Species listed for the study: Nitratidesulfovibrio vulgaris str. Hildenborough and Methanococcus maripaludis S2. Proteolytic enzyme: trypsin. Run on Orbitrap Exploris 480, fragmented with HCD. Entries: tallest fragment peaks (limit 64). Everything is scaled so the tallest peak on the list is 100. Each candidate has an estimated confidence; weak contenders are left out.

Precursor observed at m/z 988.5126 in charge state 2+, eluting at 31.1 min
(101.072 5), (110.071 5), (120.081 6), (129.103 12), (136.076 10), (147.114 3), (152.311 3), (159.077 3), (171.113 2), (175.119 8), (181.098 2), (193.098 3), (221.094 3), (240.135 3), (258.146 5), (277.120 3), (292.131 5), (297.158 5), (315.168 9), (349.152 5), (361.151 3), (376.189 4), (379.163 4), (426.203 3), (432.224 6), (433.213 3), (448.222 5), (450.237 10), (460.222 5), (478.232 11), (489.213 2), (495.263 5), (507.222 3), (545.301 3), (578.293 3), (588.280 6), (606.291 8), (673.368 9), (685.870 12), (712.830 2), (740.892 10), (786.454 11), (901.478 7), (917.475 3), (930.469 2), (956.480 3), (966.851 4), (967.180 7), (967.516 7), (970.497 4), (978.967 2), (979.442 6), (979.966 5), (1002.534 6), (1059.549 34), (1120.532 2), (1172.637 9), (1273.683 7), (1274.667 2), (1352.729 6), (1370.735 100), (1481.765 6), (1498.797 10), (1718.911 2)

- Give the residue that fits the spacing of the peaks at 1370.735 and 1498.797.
  Observed difference: 128.062. Matching residue: glutamine (Q). Residue mass: 128.059.

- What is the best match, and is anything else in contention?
  * SAVGYQPTLGTDLGALQER [0.99]

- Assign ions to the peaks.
  175.119 -> y1 +R | 432.224 -> y3 +QE | 545.301 -> y4 +L | 673.368 -> y6 +GA | 786.454 -> y7 +L | 901.478 -> y8 +D | 1002.534 -> y9 +T | 1059.549 -> y10 +G | 1172.637 -> y11 +L | 1273.683 -> y12 +T | 1370.735 -> y13 +P | 685.870 -> y13^2+ | 1498.797 -> y14 +Q | 159.077 -> b2 +SA | 258.146 -> b3 +V | 315.168 -> b4 +G | 478.232 -> b5 +Y | 606.291 -> b6 +Q | 917.475 -> b9 +PTL | 1352.729 -> y13-H2O | 1481.765 -> y14-NH3 | 740.892 -> y14-H2O^2+ | 240.135 -> b3-H2O | 297.158 -> b4-H2O | 460.222 -> b5-H2O | 588.280 -> b6-H2O | 956.480 -> b10-H2O | 450.237 -> a5 | 578.293 -> a6 | 171.113 -> int. AV | 193.098 -> int. GY-CO | 221.094 -> int. GY | 292.131 -> int. YQ | 349.152 -> int. GYQ | 448.222 -> int. VGYQ | 101.072 -> immonium Q | 136.076 -> immonium Y